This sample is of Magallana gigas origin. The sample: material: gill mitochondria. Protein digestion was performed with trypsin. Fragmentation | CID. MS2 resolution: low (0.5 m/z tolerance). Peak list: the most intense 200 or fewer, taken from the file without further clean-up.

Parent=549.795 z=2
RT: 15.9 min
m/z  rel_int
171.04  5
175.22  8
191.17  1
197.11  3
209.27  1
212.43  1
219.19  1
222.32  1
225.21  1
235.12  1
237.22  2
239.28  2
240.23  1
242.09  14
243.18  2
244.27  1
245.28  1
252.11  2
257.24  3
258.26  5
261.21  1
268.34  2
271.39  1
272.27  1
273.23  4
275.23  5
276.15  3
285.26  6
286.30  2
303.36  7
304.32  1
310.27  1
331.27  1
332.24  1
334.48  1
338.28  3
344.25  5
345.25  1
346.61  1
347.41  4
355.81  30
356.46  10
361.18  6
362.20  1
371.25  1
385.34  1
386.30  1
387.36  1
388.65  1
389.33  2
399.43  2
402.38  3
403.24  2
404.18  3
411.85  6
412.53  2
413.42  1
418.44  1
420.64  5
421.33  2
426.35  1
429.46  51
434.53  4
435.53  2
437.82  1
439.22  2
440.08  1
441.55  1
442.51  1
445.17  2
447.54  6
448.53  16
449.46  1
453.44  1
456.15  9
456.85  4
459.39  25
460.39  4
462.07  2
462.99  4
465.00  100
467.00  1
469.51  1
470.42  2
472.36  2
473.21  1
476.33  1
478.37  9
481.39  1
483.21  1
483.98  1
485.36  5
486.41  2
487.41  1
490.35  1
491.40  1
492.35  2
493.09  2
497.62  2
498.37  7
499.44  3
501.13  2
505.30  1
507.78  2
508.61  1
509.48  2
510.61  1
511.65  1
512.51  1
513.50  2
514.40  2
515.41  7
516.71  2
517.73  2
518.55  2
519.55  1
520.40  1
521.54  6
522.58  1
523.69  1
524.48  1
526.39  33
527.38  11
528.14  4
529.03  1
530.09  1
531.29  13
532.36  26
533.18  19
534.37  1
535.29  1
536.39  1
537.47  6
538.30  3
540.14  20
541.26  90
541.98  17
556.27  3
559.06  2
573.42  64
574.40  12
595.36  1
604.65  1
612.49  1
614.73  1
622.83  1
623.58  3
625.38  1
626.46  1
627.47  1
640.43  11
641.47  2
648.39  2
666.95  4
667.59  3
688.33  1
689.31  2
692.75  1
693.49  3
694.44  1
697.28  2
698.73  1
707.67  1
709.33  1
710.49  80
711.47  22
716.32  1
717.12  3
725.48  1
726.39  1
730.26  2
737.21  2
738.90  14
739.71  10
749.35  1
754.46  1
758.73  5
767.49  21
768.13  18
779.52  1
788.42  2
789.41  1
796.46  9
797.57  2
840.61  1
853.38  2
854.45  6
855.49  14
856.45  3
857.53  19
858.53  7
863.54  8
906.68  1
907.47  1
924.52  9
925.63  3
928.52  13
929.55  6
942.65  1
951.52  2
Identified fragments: 175.22 [y1 +R]; 303.36 [y2 +Q]; 402.38 [y3 +V]; 459.39 [y4 +G]; 573.42 [y5 +N]; 710.49 [y6 +H]; 355.81 [y6²⁺]; 857.53 [y7 +F]; 429.46 [y7²⁺]; 928.52 [y8 +A]; 465.00 [y8²⁺]; 389.33 [b4]; 526.39 [b5 +H]; 640.43 [b6 +N]; 796.46 [b8 +GV]; 924.52 [b9 +Q]; 285.26 [y2-H2O]; 693.49 [y6-NH3]; 541.26 [prec-H2O²⁺]; 460.39 [y4 13C]; 527.38 [b5 13C]; 574.40 [y5 13C]; 641.47 [b6 13C]; 694.44 [y6-NH3 13C]; 711.47 [y6 13C]; 797.57 [b8 13C]; 858.53 [y7 13C]; 925.63 [b9 13C]; 929.55 [y8 13C]
Candidate: GIAFHNGVQR
Confidence in the match: very high
Theoretical neutral mass: 1097.5730 Da
Intensity explained: 54%
Cleavages seen: 8 of 9
Precursor neutral mass: 1097.575 Da